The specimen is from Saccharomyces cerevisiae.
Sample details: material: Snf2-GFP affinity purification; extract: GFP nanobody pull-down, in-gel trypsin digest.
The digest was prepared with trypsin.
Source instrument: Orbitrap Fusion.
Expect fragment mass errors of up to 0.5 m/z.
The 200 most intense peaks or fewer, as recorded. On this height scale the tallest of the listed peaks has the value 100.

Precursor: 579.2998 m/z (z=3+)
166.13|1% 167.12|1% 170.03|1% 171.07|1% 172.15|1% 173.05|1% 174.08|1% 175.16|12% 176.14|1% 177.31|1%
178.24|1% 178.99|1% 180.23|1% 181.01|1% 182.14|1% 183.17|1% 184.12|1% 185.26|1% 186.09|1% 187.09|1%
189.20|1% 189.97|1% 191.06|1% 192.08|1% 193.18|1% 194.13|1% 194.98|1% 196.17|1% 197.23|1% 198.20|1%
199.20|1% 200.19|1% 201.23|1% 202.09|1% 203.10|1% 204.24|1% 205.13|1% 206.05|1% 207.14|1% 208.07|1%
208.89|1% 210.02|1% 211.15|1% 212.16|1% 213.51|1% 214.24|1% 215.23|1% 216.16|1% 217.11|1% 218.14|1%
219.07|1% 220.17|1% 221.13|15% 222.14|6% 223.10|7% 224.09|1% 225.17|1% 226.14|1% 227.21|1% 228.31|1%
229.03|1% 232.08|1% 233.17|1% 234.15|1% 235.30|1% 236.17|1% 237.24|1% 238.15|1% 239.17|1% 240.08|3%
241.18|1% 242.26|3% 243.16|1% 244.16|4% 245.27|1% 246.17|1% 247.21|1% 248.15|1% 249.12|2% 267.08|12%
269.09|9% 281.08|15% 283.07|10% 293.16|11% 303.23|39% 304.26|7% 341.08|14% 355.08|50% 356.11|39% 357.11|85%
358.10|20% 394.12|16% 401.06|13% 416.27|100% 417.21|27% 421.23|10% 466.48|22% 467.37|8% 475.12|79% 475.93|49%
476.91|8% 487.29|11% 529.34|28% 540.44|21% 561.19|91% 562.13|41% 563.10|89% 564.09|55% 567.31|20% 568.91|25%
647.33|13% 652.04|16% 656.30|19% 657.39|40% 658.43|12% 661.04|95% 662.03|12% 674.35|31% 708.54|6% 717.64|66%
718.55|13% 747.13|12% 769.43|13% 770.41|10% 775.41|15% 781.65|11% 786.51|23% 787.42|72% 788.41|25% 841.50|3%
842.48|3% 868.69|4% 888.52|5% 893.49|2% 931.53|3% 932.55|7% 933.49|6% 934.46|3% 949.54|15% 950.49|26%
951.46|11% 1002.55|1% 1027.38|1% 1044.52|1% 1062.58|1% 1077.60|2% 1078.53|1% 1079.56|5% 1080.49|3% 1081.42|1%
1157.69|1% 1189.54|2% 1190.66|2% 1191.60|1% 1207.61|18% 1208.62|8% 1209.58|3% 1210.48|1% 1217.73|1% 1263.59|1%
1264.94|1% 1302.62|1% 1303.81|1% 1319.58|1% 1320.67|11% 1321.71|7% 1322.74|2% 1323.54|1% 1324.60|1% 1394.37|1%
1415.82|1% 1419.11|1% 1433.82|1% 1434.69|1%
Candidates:
#1 AD(+57.02)TDTLLYEQIIQR (prob. 30%)
#2 ADTD(+57.02)TLLYEQIIQR (prob. 25%)
#3 (+57.02)-ADTDTLLYEQIIQR (prob. 15%)
#4 none of these (prob. 30%)
Measured neutral mass: 1734.878 Da
Annotated peaks under the best match: 175.16 [y1] | 303.23 [y2] | 416.27 [y3] | 529.34 [y4] | 657.39 [y5] | 786.51 [y6] | 949.54 [y7] | 475.12 [y7 2+] | 747.13 [y12 2+] | 244.16 [b2] | 561.19 [b5] | 674.35 [b6] | 787.42 [b7] | 950.49 [b8] | 1079.56 [b9] | 540.44 [b9 2+] | 1207.61 [b10] | 1320.67 [b11] | 661.04 [b11 2+] | 717.64 [b12 2+] | 781.65 [b13 2+] | 931.53 [y7-H2O] | 656.30 [b6-H2O] | 652.04 [b11-H2O 2+] | 708.54 [b12-H2O 2+] | 394.12 [b7 2+ or y6 2+] | 769.43 [y6-NH3 or b7-H2O] | 417.21 [y3 isotope] | 562.13 [b5 isotope] | 658.43 [y5 isotope] | 788.41 [b7 isotope] | 951.46 [b8 isotope] | 1080.49 [b9 isotope] | 1208.62 [b10 isotope] | 1321.71 [b11 isotope]